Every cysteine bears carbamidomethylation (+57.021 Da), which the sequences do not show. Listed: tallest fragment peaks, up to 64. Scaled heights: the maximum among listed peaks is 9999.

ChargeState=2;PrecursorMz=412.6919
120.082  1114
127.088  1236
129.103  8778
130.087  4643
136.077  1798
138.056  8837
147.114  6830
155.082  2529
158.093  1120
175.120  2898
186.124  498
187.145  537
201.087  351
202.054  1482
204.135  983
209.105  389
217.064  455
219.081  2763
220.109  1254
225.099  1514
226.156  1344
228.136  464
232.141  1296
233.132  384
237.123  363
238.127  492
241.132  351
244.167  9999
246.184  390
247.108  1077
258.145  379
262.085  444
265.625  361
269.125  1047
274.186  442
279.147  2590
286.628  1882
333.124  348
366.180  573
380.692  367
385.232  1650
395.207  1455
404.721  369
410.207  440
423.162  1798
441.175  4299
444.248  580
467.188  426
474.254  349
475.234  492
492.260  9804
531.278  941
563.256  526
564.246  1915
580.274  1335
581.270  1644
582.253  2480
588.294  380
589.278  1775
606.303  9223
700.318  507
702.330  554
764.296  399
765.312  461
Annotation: y_1 +R (175.120); y_2 +G (232.141); y_3 +Y (395.207); y_4 +P (492.260); y_5 +N (606.303); b_2 +AM[Oxidation] (219.081); b_3 +N (333.124); y_1-NH3 (158.093); y_4-NH3 (475.234); y_5-NH3 (589.278); b_2-CH4SO (155.082); b_3-CH4SO (269.125); b_4-CH4SO (366.180); precursor-CH4SO++ (380.692); imm(Y) (136.077)
Possible peptides:
1. AM[Oxidation]NPYGR - 99%
Share of listed intensity explained: 32%
Backbone bonds with an ion: 5 of 6
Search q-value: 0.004
Measured neutral mass: 823.369 Da
Order not fixed by the main ion series: A1-M2

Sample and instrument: Sample organism: Arabidopsis thaliana. Sample conditions: strain: Col-0; genotype: wild type; material: seedlings (cotyledons); treatment: lincomycin; time: 6 days after sowing; extract: soluble protein fraction. Enzymatic digestion was performed using trypsin. Recorded on Q Exactive.